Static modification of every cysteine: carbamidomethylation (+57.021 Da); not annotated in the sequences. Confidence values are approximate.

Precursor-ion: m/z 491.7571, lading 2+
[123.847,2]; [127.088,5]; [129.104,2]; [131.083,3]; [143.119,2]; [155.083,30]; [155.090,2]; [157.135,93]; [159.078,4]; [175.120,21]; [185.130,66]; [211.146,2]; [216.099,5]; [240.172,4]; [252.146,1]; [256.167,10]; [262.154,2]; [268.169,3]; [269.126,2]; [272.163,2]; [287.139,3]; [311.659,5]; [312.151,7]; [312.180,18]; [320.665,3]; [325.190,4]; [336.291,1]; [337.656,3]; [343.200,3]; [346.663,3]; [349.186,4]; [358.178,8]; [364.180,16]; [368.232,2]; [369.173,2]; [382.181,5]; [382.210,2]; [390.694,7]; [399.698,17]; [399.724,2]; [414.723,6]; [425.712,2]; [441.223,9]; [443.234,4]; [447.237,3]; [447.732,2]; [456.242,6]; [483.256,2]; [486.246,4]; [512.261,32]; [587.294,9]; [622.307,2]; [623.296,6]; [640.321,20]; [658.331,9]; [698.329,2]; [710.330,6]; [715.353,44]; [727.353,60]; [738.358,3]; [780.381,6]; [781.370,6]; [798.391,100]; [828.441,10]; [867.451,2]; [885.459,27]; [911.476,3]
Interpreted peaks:
  175.120 y1
  312.180 y2
  441.223 y3
  512.261 y4
  640.321 y5
  320.665 y5^2
  727.353 y6
  364.180 y6^2
  798.391 y7
  399.698 y7^2
  911.476 y8
  456.242 y8^2
  185.130 b2
  256.167 b3
  343.200 b4
  622.307 y5-18
  623.296 y5-17
  311.659 y5-18^2
  312.151 y5-17^2
  710.330 y6-17
  780.381 y7-18
  781.370 y7-17
  390.694 y7-18^2
  447.237 y8-18^2
  447.732 y8-17^2
  325.190 b4-18
  157.135 a2
  131.083 int(AS-28)
  159.078 int(AS)
  216.099 int(SQ)
  269.126 int(ASQ-18)
  272.163 int(LAS)
  287.139 int(ASQ)
  358.178 int(ASQA)
Proposed peptides:
1) ALASQAEHR (high, 99%)
Modified residues: none | Calculated mass: 981.4992 Da | Mass error: +0.5 ppm | Matched intensity: 73% | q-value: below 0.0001 | Observed mass: 981.500 Da

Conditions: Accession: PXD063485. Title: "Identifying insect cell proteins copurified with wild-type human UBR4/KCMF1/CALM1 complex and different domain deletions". Organism: Trichoplusia ni. Recorded for this sample: strain: High Five cells; material: purified recombinant human UBR4/KCMF1/CALM1 complex with copurified insect proteins; extract: HisTrap affinity and size-exclusion purification. Digestion: trypsin. Instrument: Orbitrap Exploris 480; fragmentation: HCD.